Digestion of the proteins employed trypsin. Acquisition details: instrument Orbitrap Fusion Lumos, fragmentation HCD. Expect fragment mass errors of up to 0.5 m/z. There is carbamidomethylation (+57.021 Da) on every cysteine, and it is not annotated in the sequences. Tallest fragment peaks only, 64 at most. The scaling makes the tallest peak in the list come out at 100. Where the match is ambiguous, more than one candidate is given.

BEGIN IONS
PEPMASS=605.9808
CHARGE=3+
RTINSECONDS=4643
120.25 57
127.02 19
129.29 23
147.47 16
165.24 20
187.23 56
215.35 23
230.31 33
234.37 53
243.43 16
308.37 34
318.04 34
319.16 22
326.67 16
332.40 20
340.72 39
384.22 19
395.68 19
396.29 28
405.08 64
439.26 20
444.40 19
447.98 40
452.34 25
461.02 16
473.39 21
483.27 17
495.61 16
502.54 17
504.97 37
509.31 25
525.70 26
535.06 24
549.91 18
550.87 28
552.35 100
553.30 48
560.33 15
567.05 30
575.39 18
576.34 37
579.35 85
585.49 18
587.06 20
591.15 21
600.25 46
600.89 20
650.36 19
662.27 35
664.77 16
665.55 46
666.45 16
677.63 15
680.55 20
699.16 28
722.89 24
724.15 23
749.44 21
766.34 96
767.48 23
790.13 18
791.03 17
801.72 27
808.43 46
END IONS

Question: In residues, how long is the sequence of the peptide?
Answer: Number of residues: 15.

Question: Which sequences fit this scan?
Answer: FCTGLTQIETLFK(+43.01)SK (prob. 0.90)

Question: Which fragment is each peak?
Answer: y4 at 552.35, y6 at 766.34, b5 at 579.35, b7++ or y3 at 405.08, imm F at 120.25, y2 at 234.37, y4 iso1 at 553.30, p-H2O+++ at 600.25, y5 at 665.55, b7 at 808.43, b10++ at 576.34, y8++ at 504.97, b2 at 308.37, y6 iso1 at 767.48, y6-NH3 at 749.44, b6 at 680.55, y5 iso1 at 666.45

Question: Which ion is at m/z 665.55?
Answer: Identity of m/z 665.55: y5 - the last 5 residues (LFKSK), charge 1+.